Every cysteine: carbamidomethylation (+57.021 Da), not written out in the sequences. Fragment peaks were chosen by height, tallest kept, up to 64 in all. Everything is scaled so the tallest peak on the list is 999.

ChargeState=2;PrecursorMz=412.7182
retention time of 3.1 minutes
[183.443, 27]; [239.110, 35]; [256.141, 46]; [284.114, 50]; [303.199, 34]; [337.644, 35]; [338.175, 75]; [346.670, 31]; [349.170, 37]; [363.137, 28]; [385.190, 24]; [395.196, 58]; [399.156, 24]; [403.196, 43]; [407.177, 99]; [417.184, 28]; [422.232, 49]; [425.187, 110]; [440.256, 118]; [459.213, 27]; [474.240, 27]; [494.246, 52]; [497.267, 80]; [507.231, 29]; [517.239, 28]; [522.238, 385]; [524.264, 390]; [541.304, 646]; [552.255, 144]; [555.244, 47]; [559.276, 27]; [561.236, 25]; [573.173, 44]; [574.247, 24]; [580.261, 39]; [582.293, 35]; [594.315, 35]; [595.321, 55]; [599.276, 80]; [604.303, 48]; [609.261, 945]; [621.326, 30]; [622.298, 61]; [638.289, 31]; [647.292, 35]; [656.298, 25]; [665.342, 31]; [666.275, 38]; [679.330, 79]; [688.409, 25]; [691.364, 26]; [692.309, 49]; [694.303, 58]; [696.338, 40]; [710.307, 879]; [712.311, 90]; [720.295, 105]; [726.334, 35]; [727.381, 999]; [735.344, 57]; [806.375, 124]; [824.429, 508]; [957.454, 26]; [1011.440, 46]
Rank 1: PWTHVGK - 95%
Formula: C39H57N11O9
Error: -14.8 ppm
Explained intensity: 40%
Bonds covered: 4 of 6
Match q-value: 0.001
Neutral mass: 823.422 Da
Residues whose order the peaks leave open: V5-K7
Fragment assignments: 256.14 a2; 303.20 y3; 407.18 internal-WTH-18; 425.19 internal-WTH; 440.26 y4; 494.25 a4; 522.24 b4; 541.30 y5; 727.38 y6; 824.43 parent

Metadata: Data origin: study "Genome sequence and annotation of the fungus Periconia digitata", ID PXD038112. This sample is of Periconia digitata origin. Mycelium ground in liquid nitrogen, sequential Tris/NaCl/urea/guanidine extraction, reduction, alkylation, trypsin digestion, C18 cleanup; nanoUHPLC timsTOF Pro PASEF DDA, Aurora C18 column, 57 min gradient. Experimental condition: strain: Y3 (CNCM I-4278); material: mycelium. The protease here was trypsin. MS instrument: timsTOF Pro.